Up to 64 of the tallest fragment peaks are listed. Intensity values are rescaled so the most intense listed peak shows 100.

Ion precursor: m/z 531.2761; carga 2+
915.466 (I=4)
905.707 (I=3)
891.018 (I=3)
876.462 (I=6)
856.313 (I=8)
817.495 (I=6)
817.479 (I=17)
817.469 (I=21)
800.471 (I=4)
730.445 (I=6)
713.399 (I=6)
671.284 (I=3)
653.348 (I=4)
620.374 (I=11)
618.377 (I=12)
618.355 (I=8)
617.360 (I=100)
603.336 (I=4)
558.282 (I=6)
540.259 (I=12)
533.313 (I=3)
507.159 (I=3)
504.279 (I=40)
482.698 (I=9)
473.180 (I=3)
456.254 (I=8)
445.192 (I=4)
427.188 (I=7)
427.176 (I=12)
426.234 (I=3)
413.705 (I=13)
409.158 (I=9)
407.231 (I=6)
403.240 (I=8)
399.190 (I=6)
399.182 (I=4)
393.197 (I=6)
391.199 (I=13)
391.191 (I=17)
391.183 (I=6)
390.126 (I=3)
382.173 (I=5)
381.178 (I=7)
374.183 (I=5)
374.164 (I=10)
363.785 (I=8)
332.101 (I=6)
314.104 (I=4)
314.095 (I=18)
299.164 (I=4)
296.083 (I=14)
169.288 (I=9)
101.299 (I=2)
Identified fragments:
mz,ion
391.19,y3 +SER
504.28,y4 +I
617.36,y5 +L
730.45,y6 +I
817.48,y7 +S
445.19,b4
558.28,b5 +L
374.16,y3-NH3
915.47,y8-NH3
314.10,b3-H2O
427.19,b4-H2O
540.26,b5-H2O
653.35,b6-H2O
Plausible peptides:
#1 EDSILISER 99%
Elemental formula: C44H76N12O18 | Calculated monoisotopic mass: 1060.5401 Da | Mass error: -2.3 ppm | Bond coverage: 5 of 8 | Protein: DNA-directed RNA polymerase subunit beta (rpoB, Q9AAU2) | Taxon: Caulobacter vibrioides

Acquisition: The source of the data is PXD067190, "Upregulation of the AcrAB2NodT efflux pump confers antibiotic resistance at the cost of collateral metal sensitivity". Sample organism: Caulobacter vibrioides. The sample: material: whole cells (total protein fraction). The peptides result from digestion with trypsin. Measured on timsTOF Pro.